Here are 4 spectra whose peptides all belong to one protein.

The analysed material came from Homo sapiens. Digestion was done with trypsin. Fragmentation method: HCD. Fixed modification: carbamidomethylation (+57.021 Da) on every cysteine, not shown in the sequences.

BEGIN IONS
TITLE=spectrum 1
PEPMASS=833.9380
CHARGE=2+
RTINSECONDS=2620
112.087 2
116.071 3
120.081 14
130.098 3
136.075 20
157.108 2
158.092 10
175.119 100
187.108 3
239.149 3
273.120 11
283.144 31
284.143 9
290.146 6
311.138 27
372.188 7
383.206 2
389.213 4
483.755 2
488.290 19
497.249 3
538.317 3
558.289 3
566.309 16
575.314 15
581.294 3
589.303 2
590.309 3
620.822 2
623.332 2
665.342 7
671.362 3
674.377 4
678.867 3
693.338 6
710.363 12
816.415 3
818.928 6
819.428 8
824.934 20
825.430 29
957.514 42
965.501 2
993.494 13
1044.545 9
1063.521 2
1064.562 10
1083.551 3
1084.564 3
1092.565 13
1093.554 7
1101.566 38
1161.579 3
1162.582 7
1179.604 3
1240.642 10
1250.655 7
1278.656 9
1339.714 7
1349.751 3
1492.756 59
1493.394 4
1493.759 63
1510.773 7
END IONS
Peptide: FYVRGSPWVSVVDR
Reliability: 0.99
What each peak is: 112.087 -> R-NH3 immonium, 120.081 -> F immonium, 136.075 -> Y immonium, 157.108 -> y1-H2O, 158.092 -> y1-NH3, 175.119 -> y1, 187.108 -> VS internal, 273.120 -> y2-NH3, 283.144 -> a2, 290.146 -> y2, 311.138 -> b2, 372.188 -> y3-NH3, 383.206 -> PWV internal, 389.213 -> y3, 497.249 -> b8²⁺, 538.317 -> a4, 558.289 -> y5-NH3, 566.309 -> b4, 575.314 -> y5, 581.294 -> b10-H2O²⁺, 590.309 -> b10²⁺, 620.822 -> y11-NH3²⁺, 623.332 -> b5, 674.377 -> y6, 678.867 -> y12²⁺, 693.338 -> b6-NH3, 710.363 -> b6, 824.934 -> precursor-H2O²⁺, 825.430 -> precursor-NH3²⁺, 957.514 -> y8, 965.501 -> a8, 993.494 -> b8, 1044.545 -> y9, 1064.562 -> a9, 1083.551 -> y10-H2O, 1092.565 -> b9, 1101.566 -> y10, 1161.579 -> b10-H2O, 1162.582 -> b10-NH3, 1179.604 -> b10, 1240.642 -> y11-NH3, 1278.656 -> b11, 1339.714 -> y12-NH3, 1492.756 -> b13, 1493.759 -> b13+i

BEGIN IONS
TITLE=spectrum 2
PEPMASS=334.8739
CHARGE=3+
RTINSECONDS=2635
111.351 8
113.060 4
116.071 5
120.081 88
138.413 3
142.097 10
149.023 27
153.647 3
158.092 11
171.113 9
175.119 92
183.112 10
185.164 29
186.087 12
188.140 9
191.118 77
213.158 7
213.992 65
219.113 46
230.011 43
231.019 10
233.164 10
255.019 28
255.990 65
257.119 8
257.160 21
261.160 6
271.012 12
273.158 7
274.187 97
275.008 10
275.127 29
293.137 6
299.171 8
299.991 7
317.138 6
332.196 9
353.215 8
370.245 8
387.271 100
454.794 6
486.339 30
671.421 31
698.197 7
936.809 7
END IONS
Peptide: AFLGQVLVR
Reliability: 0.99
What each peak is: 120.081 -> F immonium, 158.092 -> y1-NH3, 171.113 -> LG internal, 175.119 -> y1, 185.164 -> VL-CO internal, 186.087 -> GQ internal, 191.118 -> a2, 213.158 -> VL internal, 219.113 -> b2, 233.164 -> FL-CO internal, 257.160 -> y2-NH3, 261.160 -> FL internal, 274.187 -> y2, 299.171 -> LGQ internal, 332.196 -> b3, 370.245 -> y3-NH3, 387.271 -> y3, 486.339 -> y4, 671.421 -> y6

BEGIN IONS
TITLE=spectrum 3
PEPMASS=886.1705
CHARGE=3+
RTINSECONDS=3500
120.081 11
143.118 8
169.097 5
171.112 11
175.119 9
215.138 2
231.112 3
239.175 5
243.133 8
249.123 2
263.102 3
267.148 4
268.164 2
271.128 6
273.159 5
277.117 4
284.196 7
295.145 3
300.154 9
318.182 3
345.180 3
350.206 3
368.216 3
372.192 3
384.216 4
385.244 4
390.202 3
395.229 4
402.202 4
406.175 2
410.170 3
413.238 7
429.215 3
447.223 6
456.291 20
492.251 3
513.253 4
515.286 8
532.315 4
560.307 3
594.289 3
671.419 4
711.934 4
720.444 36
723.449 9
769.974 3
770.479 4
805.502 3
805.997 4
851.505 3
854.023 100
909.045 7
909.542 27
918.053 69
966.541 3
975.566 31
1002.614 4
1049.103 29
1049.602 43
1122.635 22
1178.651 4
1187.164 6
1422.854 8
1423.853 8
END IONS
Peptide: LGLEFFDQPAVPLARAFLGQVLVR
Reliability: 0.99
What each peak is: 120.081 -> F immonium, 143.118 -> a2, 169.097 -> PA internal, 171.112 -> b2, 175.119 -> y1, 215.138 -> LE-CO internal, 243.133 -> LE internal, 249.123 -> EF-CO internal, 263.102 -> FD internal, 267.148 -> FF-CO internal, 268.164 -> PAV internal, 277.117 -> EF internal, 284.196 -> b3, 295.145 -> FF internal, 300.154 -> GLE internal, 318.182 -> FLG internal, 372.192 -> LEF-H2O internal, 385.244 -> a4, 390.202 -> LEF internal, 395.229 -> b4-H2O, 410.170 -> FFD internal, 413.238 -> b4, 447.223 -> GLEF internal, 532.315 -> a5, 560.307 -> b5, 671.419 -> y6, 711.934 -> y13-NH3²⁺, 720.444 -> y13²⁺, 769.974 -> y14²⁺, 770.479 -> y14²⁺+i, 805.502 -> y15²⁺, 805.997 -> y15²⁺+i, 854.023 -> y16²⁺, 909.542 -> y17-NH3²⁺, 918.053 -> y17²⁺, 975.566 -> y18²⁺, 1002.614 -> y9, 1049.103 -> y19²⁺, 1049.602 -> y19²⁺+i, 1122.635 -> y20²⁺, 1178.651 -> y21-NH3²⁺, 1187.164 -> y21²⁺, 1422.854 -> y13-NH3, 1423.853 -> y13-NH3+i

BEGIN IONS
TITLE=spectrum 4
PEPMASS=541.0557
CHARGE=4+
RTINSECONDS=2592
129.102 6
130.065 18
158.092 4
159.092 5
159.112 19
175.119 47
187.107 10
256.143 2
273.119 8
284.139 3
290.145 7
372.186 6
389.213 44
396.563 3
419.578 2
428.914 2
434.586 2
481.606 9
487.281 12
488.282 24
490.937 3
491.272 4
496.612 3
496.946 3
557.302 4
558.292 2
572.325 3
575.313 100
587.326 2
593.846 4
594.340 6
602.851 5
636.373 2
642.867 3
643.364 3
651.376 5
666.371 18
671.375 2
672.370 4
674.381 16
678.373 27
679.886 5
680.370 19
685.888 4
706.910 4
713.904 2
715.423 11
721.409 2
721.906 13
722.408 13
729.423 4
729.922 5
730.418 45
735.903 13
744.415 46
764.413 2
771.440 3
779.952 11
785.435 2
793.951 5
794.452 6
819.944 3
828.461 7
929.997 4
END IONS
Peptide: KPLRFYVRGSPWVSVVDR
Reliability: 0.99
What each peak is: 158.092 -> y1-NH3, 159.092 -> W immonium, 159.112 -> VS-CO internal, 175.119 -> y1, 187.107 -> VS internal, 256.143 -> PW-CO internal, 273.119 -> y2-NH3, 284.139 -> PW internal, 290.145 -> y2, 372.186 -> y3-NH3, 389.213 -> y3, 434.586 -> b11³⁺, 488.282 -> y4, 496.612 -> b12³⁺, 496.946 -> b12³⁺+i, 557.302 -> y5-H2O, 558.292 -> y5-NH3, 575.313 -> y5, 593.846 -> b10-H2O²⁺, 594.340 -> b10-NH3²⁺, 602.851 -> b10²⁺, 642.867 -> b11-NH3²⁺, 643.364 -> b11-NH3²⁺+i, 651.376 -> b11²⁺, 674.381 -> y6, 678.373 -> y17³⁺, 735.903 -> b12-NH3²⁺, 744.415 -> b12²⁺, 785.435 -> b13-NH3²⁺, 793.951 -> b13²⁺, 794.452 -> b13²⁺+i, 828.461 -> b14-H2O²⁺

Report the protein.
DNA-3-methyladenine glycosylase (MPG, P29372).

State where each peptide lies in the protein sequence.
LGLEFFDQPAVPLARAFLGQVLVR (86-109), AFLGQVLVR (101-109), KPLRFYVRGSPWVSVVDR (273-290), FYVRGSPWVSVVDR (277-290).

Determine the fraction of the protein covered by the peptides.
42 of its 298 residues (14%).